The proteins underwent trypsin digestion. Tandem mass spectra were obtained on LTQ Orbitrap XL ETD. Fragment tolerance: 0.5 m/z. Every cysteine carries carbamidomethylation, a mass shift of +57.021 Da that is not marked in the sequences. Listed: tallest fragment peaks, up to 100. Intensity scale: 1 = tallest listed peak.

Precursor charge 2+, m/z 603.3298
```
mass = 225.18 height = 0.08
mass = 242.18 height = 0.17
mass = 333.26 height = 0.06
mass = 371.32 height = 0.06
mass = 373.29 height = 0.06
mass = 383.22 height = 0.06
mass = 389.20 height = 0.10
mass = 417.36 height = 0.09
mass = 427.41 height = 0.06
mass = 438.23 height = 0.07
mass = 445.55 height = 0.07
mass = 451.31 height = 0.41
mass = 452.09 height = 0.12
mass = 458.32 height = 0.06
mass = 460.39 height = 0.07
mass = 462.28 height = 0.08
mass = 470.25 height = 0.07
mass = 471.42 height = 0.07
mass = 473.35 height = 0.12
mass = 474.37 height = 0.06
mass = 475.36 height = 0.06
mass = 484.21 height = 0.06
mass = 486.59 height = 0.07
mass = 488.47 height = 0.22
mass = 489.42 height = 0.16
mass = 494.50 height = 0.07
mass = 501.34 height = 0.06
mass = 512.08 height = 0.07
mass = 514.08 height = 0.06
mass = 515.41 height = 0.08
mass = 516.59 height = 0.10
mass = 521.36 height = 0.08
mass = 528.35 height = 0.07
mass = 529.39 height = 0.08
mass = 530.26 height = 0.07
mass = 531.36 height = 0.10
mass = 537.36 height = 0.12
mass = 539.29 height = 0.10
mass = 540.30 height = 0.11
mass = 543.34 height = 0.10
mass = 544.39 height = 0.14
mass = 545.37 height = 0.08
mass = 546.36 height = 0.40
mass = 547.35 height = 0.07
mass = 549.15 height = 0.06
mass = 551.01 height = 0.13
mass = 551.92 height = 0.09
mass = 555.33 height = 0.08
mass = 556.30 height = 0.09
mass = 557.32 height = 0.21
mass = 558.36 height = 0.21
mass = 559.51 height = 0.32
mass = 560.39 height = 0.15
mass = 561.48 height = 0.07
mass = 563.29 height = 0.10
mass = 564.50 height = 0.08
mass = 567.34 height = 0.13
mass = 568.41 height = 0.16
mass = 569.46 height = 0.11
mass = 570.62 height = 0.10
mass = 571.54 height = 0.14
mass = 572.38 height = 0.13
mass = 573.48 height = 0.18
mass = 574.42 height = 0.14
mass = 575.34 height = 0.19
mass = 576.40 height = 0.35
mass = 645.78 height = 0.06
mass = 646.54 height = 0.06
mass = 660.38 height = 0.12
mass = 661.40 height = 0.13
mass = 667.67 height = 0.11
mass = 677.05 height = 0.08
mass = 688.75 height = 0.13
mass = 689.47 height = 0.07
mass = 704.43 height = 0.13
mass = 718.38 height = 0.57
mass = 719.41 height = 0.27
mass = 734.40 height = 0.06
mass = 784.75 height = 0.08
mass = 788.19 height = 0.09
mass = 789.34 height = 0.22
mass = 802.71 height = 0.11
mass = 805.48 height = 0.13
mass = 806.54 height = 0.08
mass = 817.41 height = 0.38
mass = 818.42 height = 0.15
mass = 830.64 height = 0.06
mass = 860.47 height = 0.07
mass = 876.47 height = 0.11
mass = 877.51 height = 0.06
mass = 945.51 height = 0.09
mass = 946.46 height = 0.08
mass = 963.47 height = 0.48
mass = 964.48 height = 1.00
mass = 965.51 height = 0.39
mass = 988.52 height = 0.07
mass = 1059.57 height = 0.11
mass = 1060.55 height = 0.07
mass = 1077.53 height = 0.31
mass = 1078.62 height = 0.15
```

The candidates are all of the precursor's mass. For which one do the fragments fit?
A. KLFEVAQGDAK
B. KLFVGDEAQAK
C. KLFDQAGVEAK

Option B: KLFVGDEAQAK. Ion matches (b and y): 12 for A, 19 for B and 11 for C.

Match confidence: 99%
Peak identities:
417.36  y4
546.36  y5
661.40  y6
718.38  y7
817.41  y8
964.48  y9
1077.53  y10
539.29  y10^2
242.18  b2
389.20  b3
488.47  b4
660.38  b6
789.34  b7
860.47  b8
988.52  b9
1059.57  b10
225.18  b2-NH3
371.32  b3-H2O
470.25  b4-H2O
471.42  b4-NH3
460.39  a4
547.35  y5 iso1
719.41  y7 iso1
818.42  y8 iso1
965.51  y9 iso1
1078.62  y10 iso1